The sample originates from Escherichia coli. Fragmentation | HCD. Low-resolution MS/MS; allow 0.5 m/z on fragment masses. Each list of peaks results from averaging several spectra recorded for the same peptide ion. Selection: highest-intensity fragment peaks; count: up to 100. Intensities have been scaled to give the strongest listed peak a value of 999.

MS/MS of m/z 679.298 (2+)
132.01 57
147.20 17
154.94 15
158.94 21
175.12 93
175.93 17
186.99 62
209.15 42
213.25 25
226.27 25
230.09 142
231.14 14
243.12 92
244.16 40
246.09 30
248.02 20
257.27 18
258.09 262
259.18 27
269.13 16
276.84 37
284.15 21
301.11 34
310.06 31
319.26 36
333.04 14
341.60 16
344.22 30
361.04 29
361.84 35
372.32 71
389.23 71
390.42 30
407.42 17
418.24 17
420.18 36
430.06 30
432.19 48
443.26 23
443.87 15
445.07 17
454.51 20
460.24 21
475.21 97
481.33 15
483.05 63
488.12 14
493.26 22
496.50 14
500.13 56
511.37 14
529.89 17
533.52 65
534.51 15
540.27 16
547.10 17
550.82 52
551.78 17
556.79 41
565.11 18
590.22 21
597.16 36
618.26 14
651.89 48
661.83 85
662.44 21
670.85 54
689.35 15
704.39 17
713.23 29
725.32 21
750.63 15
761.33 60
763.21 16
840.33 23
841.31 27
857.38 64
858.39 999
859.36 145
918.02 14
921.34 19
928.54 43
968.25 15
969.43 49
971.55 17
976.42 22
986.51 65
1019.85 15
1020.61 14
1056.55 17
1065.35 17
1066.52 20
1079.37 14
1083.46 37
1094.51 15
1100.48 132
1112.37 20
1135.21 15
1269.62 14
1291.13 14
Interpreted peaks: y1 (175.12); y4 (475.21); y5 (590.22); y7 (761.33); y8 (858.39); y9 (986.51); y10 (1100.48); y10(2+) (550.82); b2 (258.09); b4 (500.13); b5 (597.16); y8-H2O (840.33); y8-NH3 (841.31); y9-NH3 (969.43); y10-NH3 (1083.46); a2 (230.09); a3 (344.22); y8 iso1 (859.36)
Best hit: AWNQPGNN[+0.9840]GQDR, 98%
PTMs: deamidation on N8
Molecular formula: C55H80N20O21
Calculated monoisotopic mass: 1356.5807 Da
Explained intensity: 51%
Bond coverage: 7 of 11
Source protein: Modulator of FtsH protease HflK (hflK, P0ABC7)
Species: Escherichia coli
Residues the ladder does not order: A1-W2, G6-N7, G9-D11